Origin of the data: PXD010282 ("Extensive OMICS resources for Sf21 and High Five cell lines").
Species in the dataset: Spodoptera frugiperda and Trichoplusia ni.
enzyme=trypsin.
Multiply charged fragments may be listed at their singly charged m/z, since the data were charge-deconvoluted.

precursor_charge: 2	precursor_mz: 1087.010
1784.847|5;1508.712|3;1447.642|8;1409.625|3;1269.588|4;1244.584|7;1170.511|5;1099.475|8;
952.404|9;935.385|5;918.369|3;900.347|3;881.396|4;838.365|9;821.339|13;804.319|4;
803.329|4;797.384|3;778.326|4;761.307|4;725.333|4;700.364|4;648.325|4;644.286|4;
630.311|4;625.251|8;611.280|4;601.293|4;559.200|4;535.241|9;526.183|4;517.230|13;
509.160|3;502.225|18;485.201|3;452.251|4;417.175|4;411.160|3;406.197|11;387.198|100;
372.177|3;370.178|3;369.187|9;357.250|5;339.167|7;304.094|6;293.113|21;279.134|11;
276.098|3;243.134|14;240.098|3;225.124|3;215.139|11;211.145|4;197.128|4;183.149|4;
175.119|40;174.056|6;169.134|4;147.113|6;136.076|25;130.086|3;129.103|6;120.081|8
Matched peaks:
175.119,y1
387.198,y3
526.183,y4
625.251,y5
838.365,y7
952.404,y8
1099.475,y9
1170.511,y10
243.134,b2
406.197,b3
535.241,b4
648.325,b5
369.187,y3-H2O
509.160,y4-NH3
821.339,y7-NH3
935.385,y8-NH3
225.124,b2-H2O
517.230,b4-H2O
630.311,b5-H2O
215.139,a2
293.113,YE internal
120.081,imm F
136.076,imm Y
Sequence: ELYELVQQAFNNVVDPDR + an aluminium ion in place of three protons (+23.958 Da) (site open)
Probability correct: 90%
Observed mass: 2172.005 Da